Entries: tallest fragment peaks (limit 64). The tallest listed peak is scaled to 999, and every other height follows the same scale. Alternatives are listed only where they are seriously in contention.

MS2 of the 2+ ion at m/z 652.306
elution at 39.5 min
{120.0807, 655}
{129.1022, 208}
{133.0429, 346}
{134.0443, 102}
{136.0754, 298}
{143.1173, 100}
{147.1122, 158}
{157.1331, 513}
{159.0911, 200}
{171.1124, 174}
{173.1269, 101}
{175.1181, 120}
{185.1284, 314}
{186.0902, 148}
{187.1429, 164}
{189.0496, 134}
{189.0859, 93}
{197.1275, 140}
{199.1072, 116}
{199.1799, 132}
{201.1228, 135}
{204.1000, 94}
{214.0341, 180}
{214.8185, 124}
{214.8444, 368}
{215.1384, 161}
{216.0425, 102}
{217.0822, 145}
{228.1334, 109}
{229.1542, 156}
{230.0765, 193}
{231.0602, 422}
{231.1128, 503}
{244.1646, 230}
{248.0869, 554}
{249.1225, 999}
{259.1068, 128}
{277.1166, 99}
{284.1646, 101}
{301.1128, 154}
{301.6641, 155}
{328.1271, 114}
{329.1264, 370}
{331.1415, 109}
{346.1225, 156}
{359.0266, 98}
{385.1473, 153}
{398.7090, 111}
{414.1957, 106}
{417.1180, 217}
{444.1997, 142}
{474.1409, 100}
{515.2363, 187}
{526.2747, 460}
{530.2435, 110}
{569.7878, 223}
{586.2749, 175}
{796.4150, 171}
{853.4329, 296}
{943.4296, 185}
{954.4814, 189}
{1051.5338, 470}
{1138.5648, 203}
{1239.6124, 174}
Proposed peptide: AISEELDNALND (confidence 80%) / none of these (confidence 20%)
Labelled peaks:
- 134.0443: y(1)
- 157.1331: a(2)
- 185.1284: b(2)
- 230.0765: y(2)-H2O
- 231.0602: y(2)-NH3
- 244.1646: a(3)
- 248.0869: y(2)
- 414.1957: y(4)-H2O
- 530.2435: b(5)
- 943.4296: b(9)

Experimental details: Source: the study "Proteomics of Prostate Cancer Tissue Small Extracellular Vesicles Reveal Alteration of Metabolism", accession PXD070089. Sample source (organism): Mus musculus. The study compares the proteome of small extracellular vesicles isolated from orthotopic prostate tumours in nude mice with those from normal prostate tissue, to find metabolic changes linked to prostate cancer. Tumours came from implanted luciferase-labelled prostate cancer cells, and tissues were harvested after four weeks. Conditions of this sample: material: prostate tissue small extracellular vesicles; extract: ultracentrifugation with iodixanol density cushion. Protease used: trypsin. MS2 spectra: HCD, acquired on Q Exactive HF.